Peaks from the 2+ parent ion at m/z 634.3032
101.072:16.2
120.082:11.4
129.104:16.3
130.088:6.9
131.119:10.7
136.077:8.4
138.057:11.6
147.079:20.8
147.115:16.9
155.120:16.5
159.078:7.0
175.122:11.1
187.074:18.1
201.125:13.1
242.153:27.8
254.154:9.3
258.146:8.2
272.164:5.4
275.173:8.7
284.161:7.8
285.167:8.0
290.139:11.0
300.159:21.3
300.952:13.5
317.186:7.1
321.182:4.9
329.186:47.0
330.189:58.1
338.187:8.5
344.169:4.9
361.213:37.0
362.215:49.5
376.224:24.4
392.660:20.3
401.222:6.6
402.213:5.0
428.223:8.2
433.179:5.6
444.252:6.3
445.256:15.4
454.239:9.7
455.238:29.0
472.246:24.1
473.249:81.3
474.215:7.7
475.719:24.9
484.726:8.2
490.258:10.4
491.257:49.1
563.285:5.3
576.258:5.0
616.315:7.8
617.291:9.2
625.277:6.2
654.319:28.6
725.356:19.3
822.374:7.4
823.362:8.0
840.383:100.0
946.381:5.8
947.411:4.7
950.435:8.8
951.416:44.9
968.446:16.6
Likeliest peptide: ADIQN(+0.98)AYDTQK
Chance of being right: 99%
Explained intensity: 42%
Backbone bonds with an ion: 9 of 10
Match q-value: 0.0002
Assigned peaks:
101.072 → Q immonium
129.104 → y1-H2O
130.088 → y1-NH3
136.077 → Y immonium
147.115 → y1
159.078 → a2
187.074 → b2
258.146 → y2-NH3
272.164 → a3
275.173 → y2
300.159 → b3
376.224 → y3
428.223 → b4
475.719 → y8-H2O++
484.726 → y8++
491.257 → y4
654.319 → y5
725.356 → y6
822.374 → y7-H2O
823.362 → y7-NH3
840.383 → y7
950.435 → y8-H2O
951.416 → y8-NH3
968.446 → y8

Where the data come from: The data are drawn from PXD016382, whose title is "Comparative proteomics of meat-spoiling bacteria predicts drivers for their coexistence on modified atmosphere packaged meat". Recorded for this sample: material: bacterial cells; medium: meat simulation medium; time: exponential growth phase. Protease: trypsin. Fragmentation by HCD; spectra measured on Q Exactive HF-X.